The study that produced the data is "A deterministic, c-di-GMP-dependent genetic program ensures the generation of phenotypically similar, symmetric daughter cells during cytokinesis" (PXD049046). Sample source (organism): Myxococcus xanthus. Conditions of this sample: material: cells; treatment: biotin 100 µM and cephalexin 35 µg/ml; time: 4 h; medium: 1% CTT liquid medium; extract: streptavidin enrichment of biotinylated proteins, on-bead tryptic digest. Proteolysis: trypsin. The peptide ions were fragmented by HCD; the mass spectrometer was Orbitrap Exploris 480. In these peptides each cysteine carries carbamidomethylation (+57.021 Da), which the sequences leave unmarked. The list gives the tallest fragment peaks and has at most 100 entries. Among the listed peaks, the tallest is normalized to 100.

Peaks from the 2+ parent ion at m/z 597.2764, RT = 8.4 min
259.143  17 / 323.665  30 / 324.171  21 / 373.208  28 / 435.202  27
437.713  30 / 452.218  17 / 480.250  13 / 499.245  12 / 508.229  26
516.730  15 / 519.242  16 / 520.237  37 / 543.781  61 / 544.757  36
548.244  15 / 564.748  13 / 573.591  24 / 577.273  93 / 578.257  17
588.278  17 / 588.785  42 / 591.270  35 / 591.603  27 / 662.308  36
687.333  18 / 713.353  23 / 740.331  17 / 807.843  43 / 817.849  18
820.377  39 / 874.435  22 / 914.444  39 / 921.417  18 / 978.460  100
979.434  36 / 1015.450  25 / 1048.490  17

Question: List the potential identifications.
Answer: SQGTSAAAM(ox)PEK
Match probability: 99%

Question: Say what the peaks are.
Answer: 373.208 y3, 452.218 y9-H2O++, 520.237 y4, 544.757 y11-H2O++, 588.278 p-H2O++, 591.270 y5, 662.308 y6, 820.377 y8, 914.444 y10-CH4SO, 921.417 y9, 978.460 y10

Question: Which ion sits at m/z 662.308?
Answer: m/z 662.308 = y6; the last 6 residues (AAMPEK), charge 1+.

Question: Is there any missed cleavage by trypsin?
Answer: No missed cleavages.

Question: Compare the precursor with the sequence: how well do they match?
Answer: The mass error is -1.0 ppm, as the calculated m/z is 597.2770.